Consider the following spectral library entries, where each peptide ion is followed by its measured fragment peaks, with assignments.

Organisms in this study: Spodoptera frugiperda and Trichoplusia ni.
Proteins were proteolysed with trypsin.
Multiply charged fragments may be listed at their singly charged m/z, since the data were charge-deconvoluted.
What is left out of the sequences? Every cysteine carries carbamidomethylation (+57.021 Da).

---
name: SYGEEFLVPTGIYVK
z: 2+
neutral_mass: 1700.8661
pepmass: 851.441
productMz: [120.081, 129.102, 136.076, 147.113, 159.076, 175.119, 187.071, 197.129, 215.139, 223.108, 233.128, 243.134, 251.103, 256.129, 259.091, 261.123, 261.159, 277.118, 308.124, 316.113, 341.219, 369.213, 376.150, 409.246, 504.283, 532.277, 579.351, 603.350, 631.344, 668.397, 777.450, 785.360, 802.387, 876.517, 989.602, 1014.467, 1129.493, 1136.674, 1292.558, 1389.609]
RelativeIntensity: [151, 109, 299, 161, 74, 128, 239, 75, 287, 628, 313, 196, 227, 99, 85, 98, 74, 106, 167, 174, 185, 213, 291, 251, 107, 233, 78, 93, 211, 123, 989, 95, 172, 286, 145, 999, 227, 91, 121, 125]
annotation: ["F immonium", "y1-H2O", "Y immonium", "y1", null, null, null, null, null, "a2", null, null, "b2", "int. PTG", null, null, null, null, "b3", "int. GEE", null, "int. PTGI", null, "y3", null, "int. PTGIY", "y5", null, "int. PTGIYV", null, "y7", null, null, "y8", "y9", null, null, "y10", null, null]
Reliability: 99%